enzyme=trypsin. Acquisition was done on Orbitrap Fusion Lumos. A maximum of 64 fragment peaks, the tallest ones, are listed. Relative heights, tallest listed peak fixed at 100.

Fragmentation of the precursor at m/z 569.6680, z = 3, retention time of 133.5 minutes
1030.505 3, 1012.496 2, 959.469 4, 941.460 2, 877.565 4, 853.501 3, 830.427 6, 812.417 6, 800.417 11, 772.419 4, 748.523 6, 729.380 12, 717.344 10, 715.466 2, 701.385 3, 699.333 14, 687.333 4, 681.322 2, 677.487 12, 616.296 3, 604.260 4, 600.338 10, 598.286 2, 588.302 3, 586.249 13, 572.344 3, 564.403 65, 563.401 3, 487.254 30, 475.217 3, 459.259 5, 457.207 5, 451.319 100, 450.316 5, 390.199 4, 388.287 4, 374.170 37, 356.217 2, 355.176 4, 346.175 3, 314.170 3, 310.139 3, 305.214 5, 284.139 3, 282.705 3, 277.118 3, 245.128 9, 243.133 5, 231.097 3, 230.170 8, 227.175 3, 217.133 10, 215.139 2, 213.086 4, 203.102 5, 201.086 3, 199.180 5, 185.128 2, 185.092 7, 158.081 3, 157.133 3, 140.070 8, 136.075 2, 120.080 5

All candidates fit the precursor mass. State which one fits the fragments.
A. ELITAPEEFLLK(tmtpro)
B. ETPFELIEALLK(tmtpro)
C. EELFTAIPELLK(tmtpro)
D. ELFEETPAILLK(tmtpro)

Select B (ETPFELIEALLK(tmtpro)).

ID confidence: high
Peak identities: 120.080 -> immonium F | 157.133 -> AL-CO internal | 185.128 -> AL internal | 199.180 -> LI-CO internal | 201.086 -> EA internal | 203.102 -> a2 | 213.086 -> b2-H2O | 215.139 -> EL-CO internal | 217.133 -> PF-CO internal | 227.175 -> LI internal | 231.097 -> b2 | 243.133 -> EL internal | 245.128 -> PF internal | 277.118 -> FE internal | 282.705 -> y2^2+ | 305.214 -> tag ion | 310.139 -> b3-H2O | 314.170 -> IEA internal | 346.175 -> TPF internal | 356.217 -> ELI internal | 374.170 -> PFE internal | 390.199 -> FEL internal | 451.319 -> y1 | 457.207 -> b4-H2O | 475.217 -> b4 | 487.254 -> PFEL internal | 564.403 -> y2 | 586.249 -> b5-H2O | 600.338 -> PFELI internal | 604.260 -> b5 | 677.487 -> y3 | 699.333 -> b6-H2O | 717.344 -> b6 | 729.380 -> PFELIE internal | 748.523 -> y4 | 812.417 -> b7-H2O | 830.427 -> b7 | 877.565 -> y5 | 941.460 -> b8-H2O | 959.469 -> b8 | 1012.496 -> b9-H2O | 1030.505 -> b9